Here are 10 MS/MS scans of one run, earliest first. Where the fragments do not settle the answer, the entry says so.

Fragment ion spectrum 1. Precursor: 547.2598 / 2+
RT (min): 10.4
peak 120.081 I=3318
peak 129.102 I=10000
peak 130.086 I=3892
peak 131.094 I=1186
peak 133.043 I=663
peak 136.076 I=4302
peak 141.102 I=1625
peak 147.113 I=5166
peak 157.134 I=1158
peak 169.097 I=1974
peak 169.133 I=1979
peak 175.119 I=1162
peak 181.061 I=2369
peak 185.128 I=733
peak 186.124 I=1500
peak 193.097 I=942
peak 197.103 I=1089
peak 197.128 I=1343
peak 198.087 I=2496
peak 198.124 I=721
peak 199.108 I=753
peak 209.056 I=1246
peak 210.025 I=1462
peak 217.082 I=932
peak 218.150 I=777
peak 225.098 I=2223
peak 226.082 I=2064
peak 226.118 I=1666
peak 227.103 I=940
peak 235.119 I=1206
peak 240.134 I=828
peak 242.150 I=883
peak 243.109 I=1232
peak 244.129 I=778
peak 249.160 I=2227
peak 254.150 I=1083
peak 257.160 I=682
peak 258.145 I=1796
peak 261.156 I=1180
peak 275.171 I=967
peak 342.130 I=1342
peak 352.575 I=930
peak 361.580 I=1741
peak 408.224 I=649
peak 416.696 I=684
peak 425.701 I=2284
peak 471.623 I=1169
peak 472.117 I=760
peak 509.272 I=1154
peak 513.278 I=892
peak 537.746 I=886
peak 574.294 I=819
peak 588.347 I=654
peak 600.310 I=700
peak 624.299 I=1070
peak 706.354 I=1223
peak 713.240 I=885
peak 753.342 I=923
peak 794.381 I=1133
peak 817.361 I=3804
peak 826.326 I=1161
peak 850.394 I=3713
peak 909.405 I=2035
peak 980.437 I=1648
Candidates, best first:
1) QNPEDTFNK selected as M+1 (fairly high, 90%)
Elemental formula: C46H69N13O18 | Share of listed intensity explained: 41% | Species: Homo sapiens
Identified fragments:
120.081,imm(F)
129.102,y1-H2O+
130.086,y1-NH3+
147.113,y1+
225.098,b2-H2O+
226.082,b2-NH3+
243.109,b2+
244.129,y2-NH3+
261.156,y2+
342.130,int PED
408.224,y3+
416.696,y7-H2O++
425.701,y7++
509.272,y4+
537.746,parent-H2O++
624.299,y5+
753.342,y6+
850.394,y7+

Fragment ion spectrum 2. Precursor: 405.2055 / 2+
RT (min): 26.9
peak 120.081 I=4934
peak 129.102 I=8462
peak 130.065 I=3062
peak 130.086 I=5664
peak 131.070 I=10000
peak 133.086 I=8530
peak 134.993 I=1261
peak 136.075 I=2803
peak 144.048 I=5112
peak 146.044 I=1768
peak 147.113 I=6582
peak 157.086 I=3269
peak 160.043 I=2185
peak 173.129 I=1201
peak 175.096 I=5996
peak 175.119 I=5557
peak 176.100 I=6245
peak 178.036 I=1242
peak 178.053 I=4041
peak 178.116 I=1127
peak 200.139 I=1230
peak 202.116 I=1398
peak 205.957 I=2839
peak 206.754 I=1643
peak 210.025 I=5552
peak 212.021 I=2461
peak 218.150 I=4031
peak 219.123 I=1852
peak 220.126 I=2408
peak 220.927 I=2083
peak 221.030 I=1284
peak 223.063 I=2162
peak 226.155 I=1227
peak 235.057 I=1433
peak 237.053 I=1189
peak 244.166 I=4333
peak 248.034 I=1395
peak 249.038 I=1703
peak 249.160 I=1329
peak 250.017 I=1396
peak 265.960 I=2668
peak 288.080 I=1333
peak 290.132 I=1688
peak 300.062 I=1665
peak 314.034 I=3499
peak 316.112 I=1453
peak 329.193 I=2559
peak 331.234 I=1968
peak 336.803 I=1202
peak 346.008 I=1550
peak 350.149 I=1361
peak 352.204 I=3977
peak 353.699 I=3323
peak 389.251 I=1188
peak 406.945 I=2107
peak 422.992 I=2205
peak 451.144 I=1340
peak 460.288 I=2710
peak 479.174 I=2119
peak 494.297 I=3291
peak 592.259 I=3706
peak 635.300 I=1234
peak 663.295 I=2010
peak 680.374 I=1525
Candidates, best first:
1) EEGYLAK (fairly high, 95%)
Elemental formula: C36H56N8O13 | Share of listed intensity explained: 24%
Identified fragments:
129.102,y1-H2O+
130.086,y1-NH3+
136.075,imm(Y)
147.113,y1+
200.139,y2-H2O+
218.150,y2+
316.112,b3+
331.234,y3+
479.174,b4+
494.297,y4+
592.259,b5+
635.300,a6+
663.295,b6+

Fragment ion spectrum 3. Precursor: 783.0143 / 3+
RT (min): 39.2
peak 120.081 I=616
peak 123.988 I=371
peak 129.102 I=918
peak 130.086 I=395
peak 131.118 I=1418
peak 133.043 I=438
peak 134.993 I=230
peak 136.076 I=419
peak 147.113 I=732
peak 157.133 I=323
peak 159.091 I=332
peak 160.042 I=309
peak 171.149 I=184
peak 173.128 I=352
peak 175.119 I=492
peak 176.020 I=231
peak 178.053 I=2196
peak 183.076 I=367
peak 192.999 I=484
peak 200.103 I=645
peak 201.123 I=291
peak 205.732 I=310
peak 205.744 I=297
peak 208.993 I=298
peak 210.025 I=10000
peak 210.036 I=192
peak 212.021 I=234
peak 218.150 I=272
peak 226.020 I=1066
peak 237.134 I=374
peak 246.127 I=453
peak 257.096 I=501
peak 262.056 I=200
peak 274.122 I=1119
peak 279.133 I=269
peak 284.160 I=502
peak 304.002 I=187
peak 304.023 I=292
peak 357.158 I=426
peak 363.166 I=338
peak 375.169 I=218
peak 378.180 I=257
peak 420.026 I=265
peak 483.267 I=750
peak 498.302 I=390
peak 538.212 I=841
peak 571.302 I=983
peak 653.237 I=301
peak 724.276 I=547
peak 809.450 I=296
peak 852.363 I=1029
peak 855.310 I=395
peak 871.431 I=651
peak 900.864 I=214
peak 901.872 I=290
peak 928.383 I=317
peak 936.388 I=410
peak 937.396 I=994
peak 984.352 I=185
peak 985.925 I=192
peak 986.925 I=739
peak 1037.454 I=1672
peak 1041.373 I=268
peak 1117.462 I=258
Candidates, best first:
1) LC[Carbamidomethyl]TVATLRET[Dehydrated]YGEM[Oxidation]ADC[Carbamidomethyl]C[Carbamidomethyl]AK (very low, 25%)
2) LC[Carbamidomethyl]TVAT[Dehydrated]LRETYGEM[Oxidation]ADC[Carbamidomethyl]C[Carbamidomethyl]AK (very low, 25%)
3) LC[Carbamidomethyl]TVATLRE[Dehydrated]TYGEM[Oxidation]ADC[Carbamidomethyl]C[Carbamidomethyl]AK (very low, 20%)
4) LC[Carbamidomethyl]TVATLRETYGE[Dehydrated]M[Oxidation]ADC[Carbamidomethyl]C[Carbamidomethyl]AK (very low, 15%)
5) something else (very low, 15%)
Positional isomers that this scan does not fully resolve.
Species: Homo sapiens
Identified fragments (first sequence):
129.102,y1-H2O+
130.086,y1-NH3+
133.043,imm(C(cam))
136.076,imm(Y)
147.113,y1+
201.123,y2-NH3+
218.150,y2+
246.127,a2+
274.122,b2+
357.158,b3-H2O+
375.169,b3+
378.180,y3+
538.212,y4+
653.237,y5+
724.276,y6+
901.872,y15++
928.383,y16-H2O++
937.396,y16++
986.925,y17++
1037.454,y18++
1117.462,y19++

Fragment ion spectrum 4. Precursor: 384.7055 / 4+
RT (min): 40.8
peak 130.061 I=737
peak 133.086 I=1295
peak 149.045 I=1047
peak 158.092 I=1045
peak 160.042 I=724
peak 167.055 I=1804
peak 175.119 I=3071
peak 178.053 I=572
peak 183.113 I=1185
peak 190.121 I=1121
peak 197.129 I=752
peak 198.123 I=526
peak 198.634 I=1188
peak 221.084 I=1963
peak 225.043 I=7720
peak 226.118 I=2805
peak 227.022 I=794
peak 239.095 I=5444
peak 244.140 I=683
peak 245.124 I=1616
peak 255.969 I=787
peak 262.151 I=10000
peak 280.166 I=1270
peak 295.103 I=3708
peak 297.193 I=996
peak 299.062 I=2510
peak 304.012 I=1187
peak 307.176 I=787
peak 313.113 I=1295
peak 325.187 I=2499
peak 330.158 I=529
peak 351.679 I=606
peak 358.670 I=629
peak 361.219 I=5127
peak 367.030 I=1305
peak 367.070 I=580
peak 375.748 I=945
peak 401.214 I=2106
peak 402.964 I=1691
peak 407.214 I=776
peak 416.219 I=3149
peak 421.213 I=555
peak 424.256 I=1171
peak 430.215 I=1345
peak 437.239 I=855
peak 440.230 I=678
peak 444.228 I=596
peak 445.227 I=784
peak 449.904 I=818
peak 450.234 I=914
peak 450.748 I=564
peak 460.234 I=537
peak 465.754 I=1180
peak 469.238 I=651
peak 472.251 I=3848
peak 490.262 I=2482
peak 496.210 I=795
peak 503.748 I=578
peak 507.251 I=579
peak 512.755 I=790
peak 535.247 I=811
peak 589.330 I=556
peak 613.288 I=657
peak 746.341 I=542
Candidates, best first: unassigned

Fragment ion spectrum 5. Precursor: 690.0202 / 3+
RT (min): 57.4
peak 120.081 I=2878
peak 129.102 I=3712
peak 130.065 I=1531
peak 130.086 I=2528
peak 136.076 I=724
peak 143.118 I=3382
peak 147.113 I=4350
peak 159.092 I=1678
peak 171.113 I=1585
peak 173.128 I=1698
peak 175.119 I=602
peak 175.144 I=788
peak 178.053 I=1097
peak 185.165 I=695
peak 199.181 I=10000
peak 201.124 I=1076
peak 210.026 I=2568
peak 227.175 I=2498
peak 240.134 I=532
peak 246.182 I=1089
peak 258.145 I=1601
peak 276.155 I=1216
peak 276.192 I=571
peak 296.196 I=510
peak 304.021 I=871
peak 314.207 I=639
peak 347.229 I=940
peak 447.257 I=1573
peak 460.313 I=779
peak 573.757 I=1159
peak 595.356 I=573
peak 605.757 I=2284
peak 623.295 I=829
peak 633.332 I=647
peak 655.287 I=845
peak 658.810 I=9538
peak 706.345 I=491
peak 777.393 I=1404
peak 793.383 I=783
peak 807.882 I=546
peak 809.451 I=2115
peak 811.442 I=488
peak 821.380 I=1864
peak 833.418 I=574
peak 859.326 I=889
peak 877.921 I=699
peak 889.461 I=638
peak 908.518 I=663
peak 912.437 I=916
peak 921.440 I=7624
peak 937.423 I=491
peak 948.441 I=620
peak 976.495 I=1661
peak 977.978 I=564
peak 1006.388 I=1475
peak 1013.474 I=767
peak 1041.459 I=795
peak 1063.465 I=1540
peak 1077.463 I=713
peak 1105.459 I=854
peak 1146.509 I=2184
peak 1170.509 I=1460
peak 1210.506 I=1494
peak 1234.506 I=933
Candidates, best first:
1) LISLTDENALSGNEELTVK with a sodium ion in place of a proton (+21.982 Da); the site is not settled (fairly high, 90%)
Species: Homo sapiens
Identified fragments:
129.102,y1-H2O+
130.086,y1-NH3+
147.113,y1+
199.181,a2+
227.175,b2+
240.134,int LSG-H2O
246.182,y2+
258.145,int LSG
296.196,b3-H2O+
314.207,b3+
347.229,y3+
460.313,y4+
821.380,y15++
877.921,y16++
889.461,y8+
912.437,y17-H2O++
921.440,y17++
976.495,y9+
977.978,y18++

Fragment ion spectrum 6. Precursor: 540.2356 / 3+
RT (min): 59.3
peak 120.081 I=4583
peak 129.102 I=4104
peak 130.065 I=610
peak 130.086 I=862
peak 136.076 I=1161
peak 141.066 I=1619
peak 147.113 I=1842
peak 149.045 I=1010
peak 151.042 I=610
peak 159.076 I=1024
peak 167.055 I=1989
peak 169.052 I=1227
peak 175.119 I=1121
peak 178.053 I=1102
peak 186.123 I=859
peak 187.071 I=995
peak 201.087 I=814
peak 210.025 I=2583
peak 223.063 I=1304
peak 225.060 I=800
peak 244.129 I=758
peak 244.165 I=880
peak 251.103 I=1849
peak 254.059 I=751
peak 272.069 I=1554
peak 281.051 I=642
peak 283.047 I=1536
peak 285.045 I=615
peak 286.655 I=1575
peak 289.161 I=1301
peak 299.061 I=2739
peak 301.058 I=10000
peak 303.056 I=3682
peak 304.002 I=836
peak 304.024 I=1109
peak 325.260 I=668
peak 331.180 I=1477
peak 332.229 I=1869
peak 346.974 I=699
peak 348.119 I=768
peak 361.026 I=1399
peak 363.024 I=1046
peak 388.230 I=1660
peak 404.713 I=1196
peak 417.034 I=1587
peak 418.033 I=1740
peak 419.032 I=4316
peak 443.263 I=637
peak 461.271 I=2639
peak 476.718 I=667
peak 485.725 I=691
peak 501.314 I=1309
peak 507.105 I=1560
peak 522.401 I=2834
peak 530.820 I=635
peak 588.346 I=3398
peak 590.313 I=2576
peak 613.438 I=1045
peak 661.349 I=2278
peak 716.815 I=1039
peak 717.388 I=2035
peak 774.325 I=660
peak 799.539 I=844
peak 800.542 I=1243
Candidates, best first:
1) ADDKETC[Trioxidation]FAEEGKK (fairly high, 85%)
2) something else (very low, 15%)
Elemental formula: C65H103N17O29S | Share of listed intensity explained: 28% | Species: Homo sapiens
Identified fragments:
120.081,imm(F)
129.102,y1-H2O+
130.086,y1-NH3+
147.113,y1+
159.076,a2+
187.071,b2+
286.655,y5-H2O++
331.180,y6++
332.229,y3+
404.713,y7++
443.263,y4-H2O+
461.271,y4+
590.313,y5+
661.349,y6+
716.815,y12++
774.325,y13++

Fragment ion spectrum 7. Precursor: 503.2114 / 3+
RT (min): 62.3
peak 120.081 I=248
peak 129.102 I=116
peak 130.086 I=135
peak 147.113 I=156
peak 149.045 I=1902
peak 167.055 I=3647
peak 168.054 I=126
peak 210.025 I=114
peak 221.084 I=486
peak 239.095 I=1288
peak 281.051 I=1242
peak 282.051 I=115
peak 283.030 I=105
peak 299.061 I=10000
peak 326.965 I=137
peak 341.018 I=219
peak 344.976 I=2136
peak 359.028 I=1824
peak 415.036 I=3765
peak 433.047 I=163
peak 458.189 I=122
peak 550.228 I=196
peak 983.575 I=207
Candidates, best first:
1) LFSVPDFVGDAC[Carbamidomethyl]K, carrying an iron(III) ion in place of three protons (+52.911 Da) at an undetermined site (low, 40%)
2) something else (low, 60%)
Identified fragments:
120.081,imm(F)
129.102,y1-H2O+
130.086,y1-NH3+
147.113,y1+
550.228,y5+

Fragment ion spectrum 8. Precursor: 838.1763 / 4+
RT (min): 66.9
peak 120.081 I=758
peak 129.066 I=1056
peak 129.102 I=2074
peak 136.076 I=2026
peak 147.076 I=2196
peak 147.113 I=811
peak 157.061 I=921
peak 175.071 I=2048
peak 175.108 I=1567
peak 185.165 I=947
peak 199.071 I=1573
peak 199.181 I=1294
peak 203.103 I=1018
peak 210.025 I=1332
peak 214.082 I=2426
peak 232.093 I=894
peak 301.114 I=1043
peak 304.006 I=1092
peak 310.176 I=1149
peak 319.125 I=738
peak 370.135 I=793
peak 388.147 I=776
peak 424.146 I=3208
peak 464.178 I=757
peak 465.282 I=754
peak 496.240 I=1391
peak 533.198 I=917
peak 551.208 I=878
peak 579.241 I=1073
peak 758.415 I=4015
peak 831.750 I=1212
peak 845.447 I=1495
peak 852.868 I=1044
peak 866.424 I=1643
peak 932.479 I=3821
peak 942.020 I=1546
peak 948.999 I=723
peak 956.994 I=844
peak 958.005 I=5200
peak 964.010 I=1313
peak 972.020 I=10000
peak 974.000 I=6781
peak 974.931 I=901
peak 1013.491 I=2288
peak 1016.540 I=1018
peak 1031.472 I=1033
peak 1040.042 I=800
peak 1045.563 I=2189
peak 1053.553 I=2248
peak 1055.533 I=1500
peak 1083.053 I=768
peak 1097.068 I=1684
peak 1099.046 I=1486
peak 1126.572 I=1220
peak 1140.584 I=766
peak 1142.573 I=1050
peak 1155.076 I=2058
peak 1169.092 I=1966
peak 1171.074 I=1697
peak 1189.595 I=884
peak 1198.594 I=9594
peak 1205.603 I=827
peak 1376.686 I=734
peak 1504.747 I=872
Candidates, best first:
1) IITHPNFNGNTLDNDIM[Oxidation]LIKLSSPATLNSR with an aluminium ion in place of three protons (+23.958 Da); the site is not settled (low, 40%)
2) something else (low, 60%)
Identified fragments:
120.081,imm(F)
199.181,a2+
465.282,b4+
758.415,y7+
845.447,y8+
932.479,y9+
956.994,y17++
1045.563,y10+
1198.594,y22-NH3++

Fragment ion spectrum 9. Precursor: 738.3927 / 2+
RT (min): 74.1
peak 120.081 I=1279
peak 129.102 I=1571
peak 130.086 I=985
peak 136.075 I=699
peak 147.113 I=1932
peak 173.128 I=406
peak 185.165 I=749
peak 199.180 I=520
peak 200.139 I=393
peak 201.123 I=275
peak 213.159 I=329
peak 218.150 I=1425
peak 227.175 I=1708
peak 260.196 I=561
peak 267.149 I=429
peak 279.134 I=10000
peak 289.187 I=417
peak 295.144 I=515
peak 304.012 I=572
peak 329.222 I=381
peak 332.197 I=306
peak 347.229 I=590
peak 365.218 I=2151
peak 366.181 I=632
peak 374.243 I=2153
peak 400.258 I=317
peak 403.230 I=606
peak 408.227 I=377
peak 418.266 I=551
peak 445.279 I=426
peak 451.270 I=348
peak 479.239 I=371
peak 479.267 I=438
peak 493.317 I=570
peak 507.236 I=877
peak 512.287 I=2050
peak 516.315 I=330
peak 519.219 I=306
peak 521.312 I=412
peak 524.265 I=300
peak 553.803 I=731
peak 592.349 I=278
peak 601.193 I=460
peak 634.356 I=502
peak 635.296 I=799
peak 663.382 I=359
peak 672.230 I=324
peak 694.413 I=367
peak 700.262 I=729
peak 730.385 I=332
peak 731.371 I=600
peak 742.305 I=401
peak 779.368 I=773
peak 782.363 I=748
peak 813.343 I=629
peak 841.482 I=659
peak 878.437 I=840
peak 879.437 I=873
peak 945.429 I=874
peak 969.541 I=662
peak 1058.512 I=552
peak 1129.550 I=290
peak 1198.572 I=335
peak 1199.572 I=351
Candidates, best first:
1) C[Pyro-carbamidomethyl]LLHQFYLASLK (medium, 70%)
2) something else (very low, 30%)
Identified fragments:
120.081,imm(F)
129.102,y1-H2O+
130.086,y1-NH3+
136.075,imm(Y)
147.113,y1+
260.196,y2+
329.222,y3-H2O+
347.229,y3+
400.258,y4-H2O+
418.266,y4+
507.236,b4+
553.803,y9++
635.296,b5+
694.413,y6+
782.363,b6+
841.482,y7+
945.429,b7+
969.541,y8+
1058.512,b8+
1129.550,b9+
1198.572,b10-H2O+
1199.572,b10-H2O+ iso1

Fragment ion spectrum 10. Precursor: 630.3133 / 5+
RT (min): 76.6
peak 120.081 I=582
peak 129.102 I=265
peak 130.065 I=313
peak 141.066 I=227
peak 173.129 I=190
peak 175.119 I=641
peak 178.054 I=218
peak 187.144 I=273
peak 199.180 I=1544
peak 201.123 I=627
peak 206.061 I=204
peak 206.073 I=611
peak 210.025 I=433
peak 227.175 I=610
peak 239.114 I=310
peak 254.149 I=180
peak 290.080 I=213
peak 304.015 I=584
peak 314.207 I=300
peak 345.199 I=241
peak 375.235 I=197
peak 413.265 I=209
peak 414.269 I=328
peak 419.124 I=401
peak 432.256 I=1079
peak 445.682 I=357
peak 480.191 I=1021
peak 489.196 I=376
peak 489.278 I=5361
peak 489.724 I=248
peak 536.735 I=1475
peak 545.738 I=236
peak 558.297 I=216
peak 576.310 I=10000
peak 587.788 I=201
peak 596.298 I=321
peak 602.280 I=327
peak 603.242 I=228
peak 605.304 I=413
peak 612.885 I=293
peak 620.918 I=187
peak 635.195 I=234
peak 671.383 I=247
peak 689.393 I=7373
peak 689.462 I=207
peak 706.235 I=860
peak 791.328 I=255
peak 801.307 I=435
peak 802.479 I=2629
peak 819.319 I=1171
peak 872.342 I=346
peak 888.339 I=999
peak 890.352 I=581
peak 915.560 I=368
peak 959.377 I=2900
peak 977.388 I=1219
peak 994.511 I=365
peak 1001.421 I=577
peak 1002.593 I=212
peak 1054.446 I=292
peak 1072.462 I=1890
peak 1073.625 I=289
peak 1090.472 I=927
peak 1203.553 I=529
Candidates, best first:
1) SELSGNMEELILALFMPPTYYDAWSLR selected as M+1 (low, 60%)
2) something else (low, 40%)
Identified fragments:
120.081,imm(F)
175.119,y1+
375.235,y3+
959.377,b9-H2O+
977.388,b9+
1072.462,b10-H2O+
1090.472,b10+
1203.553,b11+

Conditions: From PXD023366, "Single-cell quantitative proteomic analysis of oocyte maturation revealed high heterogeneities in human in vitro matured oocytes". The sample analysed here came from Homo sapiens. Single-cell label-free proteomics compared human oocytes at the germinal vesicle (immature) stage with metaphase II oocytes matured in vitro or in vivo, to describe protein changes during maturation and heterogeneity of in vitro matured oocytes. Several oocytes were often taken from the same donor. Conditions of this sample: material: oocyte (single cell); time: metaphase II; treatment: in vivo maturation. Digested with trypsin. Instrument: Q Exactive HF (fragmentation by HCD).